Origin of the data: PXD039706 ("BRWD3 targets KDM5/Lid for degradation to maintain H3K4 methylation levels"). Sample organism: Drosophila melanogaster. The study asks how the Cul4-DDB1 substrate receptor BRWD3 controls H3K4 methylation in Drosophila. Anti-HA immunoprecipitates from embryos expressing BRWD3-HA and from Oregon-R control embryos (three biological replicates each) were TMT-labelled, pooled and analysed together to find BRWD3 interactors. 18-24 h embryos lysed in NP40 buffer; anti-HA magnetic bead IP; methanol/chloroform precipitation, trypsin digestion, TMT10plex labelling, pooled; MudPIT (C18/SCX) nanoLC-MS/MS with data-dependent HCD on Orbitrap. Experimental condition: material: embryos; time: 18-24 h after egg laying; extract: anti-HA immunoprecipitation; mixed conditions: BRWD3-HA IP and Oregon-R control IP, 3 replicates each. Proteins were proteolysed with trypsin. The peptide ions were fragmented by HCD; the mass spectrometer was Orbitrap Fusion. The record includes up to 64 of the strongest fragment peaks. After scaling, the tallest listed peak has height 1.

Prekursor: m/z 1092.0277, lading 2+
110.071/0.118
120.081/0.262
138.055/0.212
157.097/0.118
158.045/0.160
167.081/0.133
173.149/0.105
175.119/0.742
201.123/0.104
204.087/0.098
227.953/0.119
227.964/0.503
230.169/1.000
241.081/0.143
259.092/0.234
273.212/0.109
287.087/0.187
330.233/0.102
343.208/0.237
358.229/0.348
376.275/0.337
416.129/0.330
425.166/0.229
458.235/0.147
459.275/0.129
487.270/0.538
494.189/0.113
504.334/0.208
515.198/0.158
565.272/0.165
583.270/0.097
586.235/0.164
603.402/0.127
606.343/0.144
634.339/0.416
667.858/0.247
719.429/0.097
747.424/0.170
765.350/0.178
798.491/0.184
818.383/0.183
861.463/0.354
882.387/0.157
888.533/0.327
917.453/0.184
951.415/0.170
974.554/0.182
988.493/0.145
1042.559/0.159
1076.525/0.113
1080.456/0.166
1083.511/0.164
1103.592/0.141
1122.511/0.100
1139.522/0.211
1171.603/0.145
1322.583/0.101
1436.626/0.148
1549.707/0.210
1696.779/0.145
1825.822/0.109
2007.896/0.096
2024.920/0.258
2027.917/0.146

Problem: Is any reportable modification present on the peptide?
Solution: Yes, it has a TMT 6/10/11-plex tag on the N-terminus.

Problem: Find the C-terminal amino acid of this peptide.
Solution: Arginine [R].

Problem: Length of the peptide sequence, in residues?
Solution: 16 residues in total.

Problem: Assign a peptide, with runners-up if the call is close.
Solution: (tmt)-QEFINLEEGEAEQFDR (99%)

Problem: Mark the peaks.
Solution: [(175.119, "y1"), (565.272, "y4"), (765.350, "y6"), (951.415, "y8"), (1080.456, "y9"), (1322.583, "y11"), (1436.626, "y12"), (1549.707, "y13"), (1696.779, "y14"), (1825.822, "y15"), (358.229, "b1"), (487.270, "b2"), (634.339, "b3"), (747.424, "b4"), (861.463, "b5"), (974.554, "b6"), (1103.592, "b7"), (330.233, "a1"), (459.275, "a2"), (606.343, "a3"), (719.429, "a4"), (1083.511, "prec-NH3(2+)"), (120.081, "immonium F"), (230.169, "cleaved tag")]

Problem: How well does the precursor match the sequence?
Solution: Compared with the calculated m/z (1092.0263), the error amounts to +1.2 ppm.

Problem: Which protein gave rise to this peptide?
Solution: Myeloid leukemia factor (Mlf, Q9NKV0), residues 179 to 194; it is shared, with other genes numbering 3.